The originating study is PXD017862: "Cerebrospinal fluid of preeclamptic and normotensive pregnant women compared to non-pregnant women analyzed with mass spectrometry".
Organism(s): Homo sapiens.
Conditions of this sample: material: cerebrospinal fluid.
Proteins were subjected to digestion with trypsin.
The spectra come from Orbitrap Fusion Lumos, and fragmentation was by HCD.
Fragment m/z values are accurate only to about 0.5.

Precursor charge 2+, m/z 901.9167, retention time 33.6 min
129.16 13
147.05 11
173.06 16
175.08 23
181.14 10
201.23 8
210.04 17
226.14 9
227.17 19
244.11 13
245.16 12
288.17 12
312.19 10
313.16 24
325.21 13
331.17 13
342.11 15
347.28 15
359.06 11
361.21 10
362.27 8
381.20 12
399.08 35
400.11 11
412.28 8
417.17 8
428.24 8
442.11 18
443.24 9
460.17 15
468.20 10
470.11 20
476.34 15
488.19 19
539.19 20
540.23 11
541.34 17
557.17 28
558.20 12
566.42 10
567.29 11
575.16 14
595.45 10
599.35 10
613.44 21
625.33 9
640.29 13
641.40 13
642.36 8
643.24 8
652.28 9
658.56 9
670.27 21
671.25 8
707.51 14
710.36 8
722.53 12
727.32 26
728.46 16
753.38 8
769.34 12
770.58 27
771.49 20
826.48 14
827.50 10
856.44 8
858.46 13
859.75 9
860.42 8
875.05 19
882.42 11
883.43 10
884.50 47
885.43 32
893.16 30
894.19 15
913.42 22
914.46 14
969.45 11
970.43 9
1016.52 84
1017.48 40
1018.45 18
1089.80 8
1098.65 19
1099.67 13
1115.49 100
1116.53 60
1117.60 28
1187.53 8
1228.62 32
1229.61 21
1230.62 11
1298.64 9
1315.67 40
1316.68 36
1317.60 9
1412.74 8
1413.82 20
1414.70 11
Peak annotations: y1 +K = 147.05, y3 +SL = 347.28, y4 +E = 476.34, y5 +H = 613.44, y6 +N = 727.32, y7 +V = 826.48, y8 +S = 913.42, y9 +C = 1016.52, y10 +V = 1115.49, y11 +I = 1228.62, y12 +S = 1315.67, y12^2+ = 658.56, y14^2+ +GA = 722.53, b4 = 417.17, b5 +A = 488.19, b6 +S = 575.16, y6-17 = 710.36, y12-17 = 1298.64, b3-18 = 342.11, b4-18 = 399.08, b5-18 = 470.11, b6-18 = 557.17, b7-18 = 670.27, b8-18 = 769.34, a5 = 460.17, precursor-18^2+ = 893.16, b4-18 isotope = 400.11, b6-18 isotope = 558.20, y8 isotope = 914.46, y9 isotope = 1017.48, y10 isotope = 1116.53, y11 isotope = 1229.61, y12 isotope = 1316.68
Leading candidate: EDDGASIVCSVNHESLK (99%)
Chemical formula: C73H119N21O30S
Precursor mass error: +2.0 ppm
Bond coverage: 13 of 16
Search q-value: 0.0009
Precursor neutral mass: 1801.819 Da